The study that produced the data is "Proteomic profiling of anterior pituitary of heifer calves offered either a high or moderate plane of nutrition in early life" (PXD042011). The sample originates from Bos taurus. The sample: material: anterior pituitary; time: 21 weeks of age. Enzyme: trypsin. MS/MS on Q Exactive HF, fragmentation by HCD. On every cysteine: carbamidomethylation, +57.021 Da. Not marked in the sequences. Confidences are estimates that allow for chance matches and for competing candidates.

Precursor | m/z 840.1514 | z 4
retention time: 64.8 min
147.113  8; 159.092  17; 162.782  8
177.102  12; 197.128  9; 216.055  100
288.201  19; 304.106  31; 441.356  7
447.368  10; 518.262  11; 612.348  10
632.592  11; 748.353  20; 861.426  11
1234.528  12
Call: ERNLVSWESQTQPQAQLQDEEITEDDLR
Est. probability: 60%
Close rivals: none of these - 40%
Explained peaks: 159.092 -> imm W; 288.201 -> y2; 518.262 -> y4; 612.348 -> b5; 748.353 -> y6; 861.426 -> y7; 1234.528 -> y10